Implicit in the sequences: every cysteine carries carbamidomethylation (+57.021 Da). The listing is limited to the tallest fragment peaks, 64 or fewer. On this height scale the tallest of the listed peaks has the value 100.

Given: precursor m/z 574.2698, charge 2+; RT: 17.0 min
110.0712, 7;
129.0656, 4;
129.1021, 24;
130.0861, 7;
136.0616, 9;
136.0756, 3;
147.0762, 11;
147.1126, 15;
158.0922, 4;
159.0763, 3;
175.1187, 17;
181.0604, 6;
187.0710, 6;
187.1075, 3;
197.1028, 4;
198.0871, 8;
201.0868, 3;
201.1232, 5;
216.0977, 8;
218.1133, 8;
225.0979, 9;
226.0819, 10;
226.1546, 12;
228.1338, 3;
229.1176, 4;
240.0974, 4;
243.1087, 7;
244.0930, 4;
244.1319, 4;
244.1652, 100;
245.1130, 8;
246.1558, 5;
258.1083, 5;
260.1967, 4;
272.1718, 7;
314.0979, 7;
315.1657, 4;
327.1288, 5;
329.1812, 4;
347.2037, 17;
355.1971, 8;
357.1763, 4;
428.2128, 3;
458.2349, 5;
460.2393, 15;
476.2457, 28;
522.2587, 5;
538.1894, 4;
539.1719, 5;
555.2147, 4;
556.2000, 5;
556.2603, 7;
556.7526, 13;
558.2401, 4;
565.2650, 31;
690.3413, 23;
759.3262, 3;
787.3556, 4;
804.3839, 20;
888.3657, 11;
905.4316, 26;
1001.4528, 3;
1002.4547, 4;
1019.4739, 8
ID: QNTNDVETAR
Probability correct: 0.99
Formula: C44H74N16O20 | Theoretical neutral mass: 1146.5265 Da | Mass error: -1.3 ppm | Bonds covered: 8 of 9 | Source protein: Catenin beta-1 (CTNNB1, Q0VCX4) | Residues: 203-212 | Measured neutral mass: 1146.525 Da
Fragment annotation:
- y1, 175.1187
- y2, 246.1558
- y3, 347.2037
- y4, 476.2457
- y6, 690.3413
- y7, 804.3839
- y8, 905.4316
- y9, 1019.4739
- b2, 243.1087
- y1-NH3, 158.0922
- y4-H2O, 458.2349
- y7-NH3, 787.3556
- y9-NH3, 1002.4547
- b2-H2O, 225.0979
- b2-NH3, 226.0819
- b3-NH3, 327.1288
- b5-H2O, 555.2147
- b5-NH3, 556.2000
- p-H2O(2+), 565.2650

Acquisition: This sample is of Bos taurus origin. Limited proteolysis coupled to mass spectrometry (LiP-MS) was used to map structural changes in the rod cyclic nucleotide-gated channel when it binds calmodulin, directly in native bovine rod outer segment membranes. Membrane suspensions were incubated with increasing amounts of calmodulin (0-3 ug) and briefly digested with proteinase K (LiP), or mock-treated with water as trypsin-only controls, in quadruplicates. Sample conditions: material: rod outer segment membranes. Enzyme used for proteolysis: trypsin. Instrument used: Orbitrap Exploris 480. Fragmentation used: HCD.